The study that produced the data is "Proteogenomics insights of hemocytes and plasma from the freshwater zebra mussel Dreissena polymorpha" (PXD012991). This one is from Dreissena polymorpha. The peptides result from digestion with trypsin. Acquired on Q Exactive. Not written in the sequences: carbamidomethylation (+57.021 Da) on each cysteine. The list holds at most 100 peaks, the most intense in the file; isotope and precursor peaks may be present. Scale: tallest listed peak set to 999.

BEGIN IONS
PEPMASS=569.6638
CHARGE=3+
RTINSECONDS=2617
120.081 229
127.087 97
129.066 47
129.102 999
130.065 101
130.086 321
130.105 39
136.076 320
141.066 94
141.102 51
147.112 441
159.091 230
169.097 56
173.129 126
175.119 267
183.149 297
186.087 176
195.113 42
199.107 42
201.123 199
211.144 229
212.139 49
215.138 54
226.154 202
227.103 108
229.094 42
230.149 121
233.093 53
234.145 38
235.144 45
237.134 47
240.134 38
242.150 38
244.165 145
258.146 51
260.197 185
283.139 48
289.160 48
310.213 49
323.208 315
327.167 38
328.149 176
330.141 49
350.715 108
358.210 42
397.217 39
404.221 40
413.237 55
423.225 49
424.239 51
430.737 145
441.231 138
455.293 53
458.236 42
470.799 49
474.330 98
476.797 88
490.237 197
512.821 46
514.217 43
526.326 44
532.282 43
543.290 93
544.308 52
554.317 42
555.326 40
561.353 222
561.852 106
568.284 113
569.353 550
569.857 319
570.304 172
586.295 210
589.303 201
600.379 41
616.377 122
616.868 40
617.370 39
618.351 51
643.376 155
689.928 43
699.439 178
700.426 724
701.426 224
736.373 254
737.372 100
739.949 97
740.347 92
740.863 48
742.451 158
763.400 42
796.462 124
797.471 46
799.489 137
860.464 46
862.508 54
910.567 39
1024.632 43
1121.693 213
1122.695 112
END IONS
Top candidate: (+43.01)-ANTKQPPKVPETLLK (85%)
Modifications: carbamylation on the N-terminus; Calculated mass: 1705.9727 Da; Mass error: -1.8 ppm; Matched intensity: 42%; Backbone bonds with an ion: 10 of 14; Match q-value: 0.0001; Protein match: Large ribosomal subunit protein uL30 (DPMN_069956, A0A9D3Z553); Protein positions: 2-16; Neutral mass: 1705.970 Da; Residues whose order the peaks leave open: A1-N2, P7-K8, P10-E11, T12-L13
Annotated peaks:
ion	m/z
y1	147.11
y2	260.20
y4	474.33
y6	700.43
y6++	350.72
y7	799.49
y9	1024.63
y9++	512.82
y10	1121.69
y10++	561.35
y13++	739.95
b2	229.09
b3	330.14
b4	458.24
b5	586.30
y1-H2O	129.10
y1-NH3	130.09
y8-NH3	910.57
y8-H2O++	455.29
y11-H2O++	616.38
y11-NH3++	616.87
b10-NH3++	544.31
int. PPK	323.21
int. PET	328.15
int. TKQ	358.21
int. PETL	441.23
int. PETLL	554.32
y1-H2O isotope	130.11
y10++ isotope	561.85
y11-NH3++ isotope	617.37
y6 isotope	701.43
y10 isotope	1122.70